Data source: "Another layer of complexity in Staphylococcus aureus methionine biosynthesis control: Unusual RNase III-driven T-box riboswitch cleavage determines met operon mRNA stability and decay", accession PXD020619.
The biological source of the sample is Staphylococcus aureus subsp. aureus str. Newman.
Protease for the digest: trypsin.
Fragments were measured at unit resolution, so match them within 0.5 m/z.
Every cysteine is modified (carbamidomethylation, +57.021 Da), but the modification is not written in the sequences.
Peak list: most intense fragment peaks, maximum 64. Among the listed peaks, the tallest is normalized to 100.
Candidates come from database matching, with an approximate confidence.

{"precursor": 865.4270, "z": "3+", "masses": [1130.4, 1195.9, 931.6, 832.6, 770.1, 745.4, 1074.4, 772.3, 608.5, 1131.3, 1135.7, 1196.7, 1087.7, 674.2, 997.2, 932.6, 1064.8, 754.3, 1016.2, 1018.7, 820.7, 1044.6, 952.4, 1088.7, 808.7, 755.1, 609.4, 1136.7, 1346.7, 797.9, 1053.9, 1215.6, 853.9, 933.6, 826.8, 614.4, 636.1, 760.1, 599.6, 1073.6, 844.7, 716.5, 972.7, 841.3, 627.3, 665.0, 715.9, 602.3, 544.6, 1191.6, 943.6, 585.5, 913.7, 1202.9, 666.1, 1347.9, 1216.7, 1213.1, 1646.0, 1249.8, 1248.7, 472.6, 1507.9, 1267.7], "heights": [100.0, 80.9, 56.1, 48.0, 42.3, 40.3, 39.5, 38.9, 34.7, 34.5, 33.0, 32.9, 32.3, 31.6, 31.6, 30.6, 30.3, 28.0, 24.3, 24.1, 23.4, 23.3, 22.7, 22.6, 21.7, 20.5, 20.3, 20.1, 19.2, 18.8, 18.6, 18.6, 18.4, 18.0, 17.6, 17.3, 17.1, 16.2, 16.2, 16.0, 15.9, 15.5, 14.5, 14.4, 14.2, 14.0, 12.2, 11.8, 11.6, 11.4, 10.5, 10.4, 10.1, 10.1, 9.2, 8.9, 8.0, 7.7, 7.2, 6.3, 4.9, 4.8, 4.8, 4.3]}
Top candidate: ATDNSIKEIDQMIADKEKDIMSV, secure, 99%
Mods: none; Monoisotopic mass: 2593.2615 Da; Intensity explained: 48%; Observed mass: 2593.259 Da
Assignments: [(544.6, "b10++"), (585.5, "b6-NH3"), (599.6, "b11-H2O++"), (602.3, "b6"), (608.5, "b11++"), (674.2, "b12++"), (770.1, "y20+++"), (826.8, "b22+++"), (952.4, "b17++"), (972.7, "b9"), (997.2, "y17++"), (1016.2, "b18++"), (1053.9, "y18++"), (1064.8, "y9"), (1073.6, "b19++"), (1087.7, "b10"), (1088.7, "b10 isotope"), (1130.4, "b20++"), (1135.7, "y10"), (1136.7, "y10 isotope"), (1195.9, "b21++"), (1202.9, "y21-H2O++"), (1215.6, "b11"), (1216.7, "b11 isotope"), (1248.7, "y11"), (1346.7, "b12"), (1507.9, "y13"), (1646.0, "b15")]